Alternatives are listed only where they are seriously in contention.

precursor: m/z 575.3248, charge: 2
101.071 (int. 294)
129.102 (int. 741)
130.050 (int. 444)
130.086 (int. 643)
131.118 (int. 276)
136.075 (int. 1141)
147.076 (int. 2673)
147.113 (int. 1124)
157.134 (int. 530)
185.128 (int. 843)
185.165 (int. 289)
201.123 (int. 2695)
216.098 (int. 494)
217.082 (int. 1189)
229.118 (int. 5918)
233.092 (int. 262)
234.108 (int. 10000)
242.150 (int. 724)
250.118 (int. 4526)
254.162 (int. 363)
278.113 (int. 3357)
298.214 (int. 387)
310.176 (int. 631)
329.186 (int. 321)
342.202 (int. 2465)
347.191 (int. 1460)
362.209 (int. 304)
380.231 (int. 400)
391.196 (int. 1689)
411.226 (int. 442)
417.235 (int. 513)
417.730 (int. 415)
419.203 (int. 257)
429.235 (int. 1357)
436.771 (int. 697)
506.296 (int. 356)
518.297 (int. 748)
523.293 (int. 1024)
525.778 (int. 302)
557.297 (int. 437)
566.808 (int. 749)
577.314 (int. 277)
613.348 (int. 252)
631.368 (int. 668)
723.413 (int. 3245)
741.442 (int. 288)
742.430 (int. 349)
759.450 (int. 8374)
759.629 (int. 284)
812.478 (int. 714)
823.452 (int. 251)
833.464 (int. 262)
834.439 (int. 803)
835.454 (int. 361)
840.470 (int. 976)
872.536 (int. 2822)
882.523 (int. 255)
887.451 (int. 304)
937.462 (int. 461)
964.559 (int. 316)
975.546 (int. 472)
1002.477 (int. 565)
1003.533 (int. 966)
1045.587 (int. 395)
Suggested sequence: NYLPRPVYK
Confidence: almost certain
Mods: none; Chemical formula: C55H84N14O13; Explained intensity: 41%; Bond coverage: 6 of 8; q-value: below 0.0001; From protein: Glutamine synthetase catalytic region (Amuc_1258, B2URJ8); Protein positions: 32-40; Taxon: Akkermansia muciniphila; Observed mass: 1148.635 Da
Annotated peaks: 147.113 -> y1; 310.176 -> y2; 506.296 -> y4; 759.450 -> y6; 380.231 -> y6^2; 872.536 -> y7; 436.771 -> y7^2; 518.297 -> y8^2; 278.113 -> b2; 391.196 -> b3; 840.470 -> b7; 1003.533 -> b8; 129.102 -> y1-H2O; 130.086 -> y1-NH3; 742.430 -> y6-NH3; 823.452 -> b7-NH3; 250.118 -> a2; 812.478 -> a7; 975.546 -> a8; 566.808 -> precursor-NH3^2; 613.348 -> int PRPVY; 136.075 -> Imm-Y

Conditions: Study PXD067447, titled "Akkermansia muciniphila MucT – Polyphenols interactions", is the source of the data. Sample from Akkermansia muciniphila ATCC BAA-835. Conditions of this sample: strain: MucT (ATCC BAA-835); material: cells; medium: basal medium; treatment: vehicle control; time: 21 h. The protein sample was treated with trypsin for digestion. Mass spectrometer: Orbitrap Exploris 480. Fragmentation method: HCD.